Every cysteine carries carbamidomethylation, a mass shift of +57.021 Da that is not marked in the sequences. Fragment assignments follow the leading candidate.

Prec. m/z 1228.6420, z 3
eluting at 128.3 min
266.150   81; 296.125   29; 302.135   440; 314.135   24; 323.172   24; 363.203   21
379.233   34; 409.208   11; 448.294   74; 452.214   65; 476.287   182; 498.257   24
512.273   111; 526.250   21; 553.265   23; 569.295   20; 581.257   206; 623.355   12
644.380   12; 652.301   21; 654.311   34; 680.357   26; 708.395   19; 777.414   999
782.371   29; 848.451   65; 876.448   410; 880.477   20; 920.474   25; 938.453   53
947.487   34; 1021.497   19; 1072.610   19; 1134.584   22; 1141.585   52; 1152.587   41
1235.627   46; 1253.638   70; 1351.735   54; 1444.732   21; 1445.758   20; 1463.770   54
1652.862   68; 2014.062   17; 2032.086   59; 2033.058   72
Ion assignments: y3 +PAD 302.135; y5 +PL 512.273; y7 +PA 680.357; y8 +P 777.414; y11 +PVV 1072.610; y16 1652.862; b5 526.250; b7 +GA 654.311; b9 +GA 782.371; b11 +GV 938.453; b13 +TL 1152.587; b14 +T 1253.638; b16 +PL 1463.770; b22 2032.086; b12-H2O 1021.497; b13-H2O 1134.584; b14-H2O 1235.627; b16-H2O 1445.758; b22-H2O 2014.062; a5 498.257; int APP 266.150; int PES-H2O 296.125; int PES 314.135; int PPQ 323.172; int PPAP 363.203; int PAPL 379.233; int PPQE 452.214; int PPAPL 476.287; int PESLAA 569.295; int PPQEE 581.257
Leading candidate: EGEPLGAGAGVTLTPLPESLAAPPQEEPVVPPAPLPAD
Probability: 90%
Runners-up: none close
Elemental formula: C166H263N39O55 | Mass error: +1.6 ppm | Bond coverage: 13 of 37 | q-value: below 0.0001 | Protein: Protease FtsH subunit HflC (Pden_3671, A1B894) | Position in protein: 332-369 | Organism: Paracoccus denitrificans | Precursor neutral mass: 3682.904 Da

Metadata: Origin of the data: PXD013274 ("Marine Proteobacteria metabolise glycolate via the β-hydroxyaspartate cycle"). Organism: Paracoccus denitrificans PD1222. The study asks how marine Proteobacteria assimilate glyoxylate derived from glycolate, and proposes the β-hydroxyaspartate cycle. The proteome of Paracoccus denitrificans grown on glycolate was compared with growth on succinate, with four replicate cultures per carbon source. The peptides come from proteins digested with trypsin. Instrument = Q Exactive.